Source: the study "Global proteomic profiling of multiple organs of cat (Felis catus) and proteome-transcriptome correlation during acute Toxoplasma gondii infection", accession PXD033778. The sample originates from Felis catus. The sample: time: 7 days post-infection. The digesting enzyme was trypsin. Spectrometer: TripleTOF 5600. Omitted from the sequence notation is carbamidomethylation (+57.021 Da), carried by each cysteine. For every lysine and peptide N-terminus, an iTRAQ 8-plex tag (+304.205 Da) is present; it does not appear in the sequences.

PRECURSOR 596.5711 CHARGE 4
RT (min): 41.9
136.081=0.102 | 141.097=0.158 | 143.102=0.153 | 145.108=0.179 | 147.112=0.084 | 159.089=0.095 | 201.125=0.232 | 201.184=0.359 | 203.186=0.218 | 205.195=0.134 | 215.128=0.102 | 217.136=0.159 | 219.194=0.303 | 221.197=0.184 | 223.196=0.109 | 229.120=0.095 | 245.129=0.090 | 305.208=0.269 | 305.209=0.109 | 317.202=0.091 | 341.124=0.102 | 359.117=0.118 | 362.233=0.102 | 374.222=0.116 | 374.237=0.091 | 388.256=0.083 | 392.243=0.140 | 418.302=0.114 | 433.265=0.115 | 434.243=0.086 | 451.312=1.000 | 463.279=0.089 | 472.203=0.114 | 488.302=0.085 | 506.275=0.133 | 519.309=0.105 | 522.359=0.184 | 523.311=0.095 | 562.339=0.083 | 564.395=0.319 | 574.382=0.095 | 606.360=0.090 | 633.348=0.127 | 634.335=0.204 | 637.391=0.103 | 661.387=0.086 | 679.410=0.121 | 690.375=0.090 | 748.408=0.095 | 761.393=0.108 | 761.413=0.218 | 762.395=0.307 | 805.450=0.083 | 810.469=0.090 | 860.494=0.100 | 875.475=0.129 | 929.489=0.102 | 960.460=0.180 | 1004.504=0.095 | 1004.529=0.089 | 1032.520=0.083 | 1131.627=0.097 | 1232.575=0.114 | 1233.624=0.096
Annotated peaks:
- y1 +K, 451.312
- y2 +I, 564.395
- y3 +D, 679.410
- y4 +M, 810.469
- y6 2+ +NL, 519.309
- y8 2+ +DL, 633.348
- y9 2+ +N, 690.375
- b1 +S, 392.243
- b2 +N, 506.275
- b3 +Q, 634.335
- b4 +Q, 762.395
- b5 +L, 875.475
- b6 +E, 1004.529
- b8 +ND, 1233.624
- a3, 606.360
- internal END, 359.117
- tag ion, 305.209
Candidate sequences:
1) SNQQLENDLNLMDIK 99%
Mods: only the fixed ones; Molecular formula: C87[13C]14H171N27[15N]2O34S; Calculated monoisotopic mass: 2382.2674 Da; Bonds covered: 13 of 14; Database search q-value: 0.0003; From protein: IQ motif containing GTPase activating protein 1 (IQGAP1, A0ABI7Y4J9); Protein's organism: Felis catus